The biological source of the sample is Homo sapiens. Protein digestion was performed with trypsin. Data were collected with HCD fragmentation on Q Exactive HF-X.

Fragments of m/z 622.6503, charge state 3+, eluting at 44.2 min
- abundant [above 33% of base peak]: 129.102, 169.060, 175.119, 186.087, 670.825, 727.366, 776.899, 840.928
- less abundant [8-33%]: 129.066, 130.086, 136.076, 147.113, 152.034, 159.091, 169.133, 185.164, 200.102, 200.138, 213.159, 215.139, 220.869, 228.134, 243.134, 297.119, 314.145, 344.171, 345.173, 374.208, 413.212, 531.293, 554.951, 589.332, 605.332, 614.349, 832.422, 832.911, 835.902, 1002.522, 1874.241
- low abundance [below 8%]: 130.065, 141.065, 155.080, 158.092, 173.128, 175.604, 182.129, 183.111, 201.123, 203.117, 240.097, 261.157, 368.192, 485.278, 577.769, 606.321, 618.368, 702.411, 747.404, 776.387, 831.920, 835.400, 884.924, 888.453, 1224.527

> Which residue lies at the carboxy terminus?
R = arginine.

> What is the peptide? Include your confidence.
- GQQVIVSYEDESSLRR | near certain, 99%

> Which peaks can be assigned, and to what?
136.076	immonium Y
158.092	a2
169.060	b2-NH3
173.128	SL-CO internal
175.119	y1
183.111	SL-H2O internal
185.164	VI-CO internal
186.087	b2
200.138	QV-CO internal
201.123	SL internal
213.159	VI internal
228.134	QV internal
297.119	b3-NH3
314.145	b3
374.208	y6(2+)
413.212	b4
577.769	y9(2+)
618.368	y5
670.825	y11(2+)
727.366	y12(2+)
747.404	y6
776.899	y13(2+)
831.920	y14-H2O(2+)
832.422	y14-NH3(2+)
840.928	y14(2+)

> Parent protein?
PI-PLC X domain-containing protein 1 (PLCXD1, Q9NUJ7), residues 195 to 210.

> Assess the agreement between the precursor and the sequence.
m/z (calc) = 622.6499; error = +0.6 ppm.

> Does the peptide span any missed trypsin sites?
1 found, after R15.